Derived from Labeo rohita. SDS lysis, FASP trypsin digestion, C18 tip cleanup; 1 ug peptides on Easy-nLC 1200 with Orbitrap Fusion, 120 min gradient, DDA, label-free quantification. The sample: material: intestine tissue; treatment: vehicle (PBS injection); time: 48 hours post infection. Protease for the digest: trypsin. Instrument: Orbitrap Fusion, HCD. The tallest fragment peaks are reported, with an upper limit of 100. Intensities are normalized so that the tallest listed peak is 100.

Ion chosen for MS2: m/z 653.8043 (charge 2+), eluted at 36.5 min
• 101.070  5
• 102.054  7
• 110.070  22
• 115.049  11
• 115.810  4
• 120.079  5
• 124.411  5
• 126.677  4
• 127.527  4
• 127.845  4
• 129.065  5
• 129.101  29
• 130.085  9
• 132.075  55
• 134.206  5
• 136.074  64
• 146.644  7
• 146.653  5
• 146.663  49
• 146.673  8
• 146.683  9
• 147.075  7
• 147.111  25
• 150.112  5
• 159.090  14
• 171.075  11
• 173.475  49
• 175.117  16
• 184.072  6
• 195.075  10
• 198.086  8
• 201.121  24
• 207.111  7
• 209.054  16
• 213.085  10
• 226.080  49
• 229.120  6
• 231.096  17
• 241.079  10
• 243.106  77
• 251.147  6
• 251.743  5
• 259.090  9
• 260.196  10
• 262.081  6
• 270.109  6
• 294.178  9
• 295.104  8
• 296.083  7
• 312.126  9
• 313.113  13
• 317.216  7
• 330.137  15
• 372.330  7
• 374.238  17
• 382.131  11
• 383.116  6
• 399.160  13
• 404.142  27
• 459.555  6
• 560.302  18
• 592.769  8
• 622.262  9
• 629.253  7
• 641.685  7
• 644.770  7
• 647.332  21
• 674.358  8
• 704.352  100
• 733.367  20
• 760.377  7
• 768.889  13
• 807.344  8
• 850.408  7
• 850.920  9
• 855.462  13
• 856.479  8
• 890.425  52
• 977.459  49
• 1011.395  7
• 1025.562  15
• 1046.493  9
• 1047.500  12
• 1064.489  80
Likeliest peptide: NQSSWGSGENIK
Confidence in the match: confident
Runners-up: none
Modifications: none | Bonds covered: 9 of 11 | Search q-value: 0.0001 | Measured neutral mass: 1305.594 Da | Order not fixed by the main ion series: N1-Q2, G8-E9
Identified fragments:
147.111: y_1
260.196: y_2
374.238: y_3
560.302: y_5
647.332: y_6
704.352: y_7
890.425: y_8
977.459: y_9
1064.489: y_10
243.106: b_2
330.137: b_3
129.101: y_1-H2O
130.085: y_1-NH3
1046.493: y_10-H2O
226.080: b_2-NH3
312.126: b_3-H2O
313.113: b_3-NH3
399.160: b_4-H2O
101.070: imm(Q)
102.054: imm(E)
159.090: imm(W)